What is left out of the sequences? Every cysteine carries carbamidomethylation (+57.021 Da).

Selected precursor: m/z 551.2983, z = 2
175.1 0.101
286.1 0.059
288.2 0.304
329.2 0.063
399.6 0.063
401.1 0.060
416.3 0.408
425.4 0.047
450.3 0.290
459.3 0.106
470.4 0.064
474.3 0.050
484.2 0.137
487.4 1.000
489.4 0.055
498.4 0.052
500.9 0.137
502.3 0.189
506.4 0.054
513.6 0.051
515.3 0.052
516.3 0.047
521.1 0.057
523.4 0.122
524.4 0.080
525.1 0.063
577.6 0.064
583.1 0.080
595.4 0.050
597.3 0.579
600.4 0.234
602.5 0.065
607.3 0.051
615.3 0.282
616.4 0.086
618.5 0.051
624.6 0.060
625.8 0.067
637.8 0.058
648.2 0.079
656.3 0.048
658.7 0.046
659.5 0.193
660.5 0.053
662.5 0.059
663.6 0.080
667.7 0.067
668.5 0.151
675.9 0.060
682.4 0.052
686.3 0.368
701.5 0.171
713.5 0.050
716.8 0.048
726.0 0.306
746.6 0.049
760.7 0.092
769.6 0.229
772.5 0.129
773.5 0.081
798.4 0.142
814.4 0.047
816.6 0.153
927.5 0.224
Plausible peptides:
* [+27.9949]-GVTDTLAQIR (0.90)
Calculated monoisotopic mass: 1100.5826 Da | Mass error: -0.5 ppm | Share of listed intensity explained: 59% | Bonds covered: 8 of 9 | Protein's organism: Mus musculus | Observed mass: 1100.582 Da | Order not fixed by the main ion series: G1-V2
Peak assignments: 175.1 is y1, 286.1 is b3, 288.2 is y2, 401.1 is b4, 416.3 is y3, 450.3 is y8-H2O(2+), 459.3 is y8(2+), 474.3 is a5, 484.2 is b5-H2O, 487.4 is y4, 502.3 is b5, 597.3 is b6-H2O, 600.4 is y5, 615.3 is b6, 616.4 is b6+i, 686.3 is b7, 701.5 is y6, 798.4 is y7-H2O, 814.4 is b8, 816.6 is y7, 927.5 is b9

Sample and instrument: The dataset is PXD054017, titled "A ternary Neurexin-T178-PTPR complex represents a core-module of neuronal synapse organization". The study covers Mus musculus and Rattus norvegicus. Proteolysis was carried out with trypsin. Fragment m/z values are accurate only to about 0.5.